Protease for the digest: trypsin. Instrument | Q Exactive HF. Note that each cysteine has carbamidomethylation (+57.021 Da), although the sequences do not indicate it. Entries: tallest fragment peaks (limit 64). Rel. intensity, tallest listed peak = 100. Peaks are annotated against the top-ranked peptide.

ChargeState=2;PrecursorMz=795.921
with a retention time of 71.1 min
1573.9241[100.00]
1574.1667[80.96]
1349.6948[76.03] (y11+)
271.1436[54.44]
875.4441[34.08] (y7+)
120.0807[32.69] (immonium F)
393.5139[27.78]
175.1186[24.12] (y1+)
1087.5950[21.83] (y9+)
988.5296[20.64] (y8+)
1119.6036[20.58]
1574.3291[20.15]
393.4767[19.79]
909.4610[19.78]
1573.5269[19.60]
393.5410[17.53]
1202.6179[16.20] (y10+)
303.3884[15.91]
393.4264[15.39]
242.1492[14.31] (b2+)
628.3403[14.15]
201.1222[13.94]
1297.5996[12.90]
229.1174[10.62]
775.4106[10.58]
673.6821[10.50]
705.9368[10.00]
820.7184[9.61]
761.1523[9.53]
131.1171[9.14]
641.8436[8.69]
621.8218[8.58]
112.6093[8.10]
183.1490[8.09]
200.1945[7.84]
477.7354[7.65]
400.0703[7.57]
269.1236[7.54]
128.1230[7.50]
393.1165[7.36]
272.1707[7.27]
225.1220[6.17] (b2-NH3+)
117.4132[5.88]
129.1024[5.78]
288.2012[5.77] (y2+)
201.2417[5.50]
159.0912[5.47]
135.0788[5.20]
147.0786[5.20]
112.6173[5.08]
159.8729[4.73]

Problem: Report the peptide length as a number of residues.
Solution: Residues: 13.

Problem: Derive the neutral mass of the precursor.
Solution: In daltons, 1589.827, from (m/z − 1.00728) × 2.

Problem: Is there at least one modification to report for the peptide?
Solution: No, nothing to report.

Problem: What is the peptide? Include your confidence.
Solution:
1) LQFDVITEDEILR	99%

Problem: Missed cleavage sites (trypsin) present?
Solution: No.

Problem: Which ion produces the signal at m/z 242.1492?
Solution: The peak at m/z 242.1492 comes from b2+, that is, the first 2 residues (LQ), charge 1+.